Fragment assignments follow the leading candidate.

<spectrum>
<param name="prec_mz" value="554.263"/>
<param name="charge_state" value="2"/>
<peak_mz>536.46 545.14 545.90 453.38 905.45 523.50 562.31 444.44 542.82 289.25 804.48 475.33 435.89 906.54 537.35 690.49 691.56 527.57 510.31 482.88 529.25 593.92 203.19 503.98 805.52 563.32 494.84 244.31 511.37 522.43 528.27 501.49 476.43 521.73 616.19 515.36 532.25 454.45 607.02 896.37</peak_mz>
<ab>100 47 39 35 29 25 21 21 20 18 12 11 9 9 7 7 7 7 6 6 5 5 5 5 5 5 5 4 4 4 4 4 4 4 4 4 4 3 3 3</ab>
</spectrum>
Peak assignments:
- 203.19: b2
- 289.25: y3
- 444.44: y8-H2O^2
- 453.38: y8^2
- 475.33: y4
- 476.43: y4 13C
- 503.98: y9^2
- 528.27: b5-H2O
- 529.25: b5-NH3
- 545.14: precursor-H2O^2
- 562.31: y5
- 563.32: y5 13C
- 690.49: y6
- 804.48: y7
- 805.52: y7 13C
- 905.45: y8
- 906.54: y8 13C
Proposed sequence: TTTNQSWGGR
P(correct): 99%
Chemical formula: C45H70N16O17; Theoretical neutral mass: 1106.5105 Da; Explained intensity: 46%; Observed mass: 1106.511 Da

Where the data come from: The study's record names Bathymodiolus thermophilus and Bathymodiolus azoricus. Conditions of this sample: material: gill tissue. Proteins were digested with trypsin. MS2 resolution: low (0.5 m/z tolerance).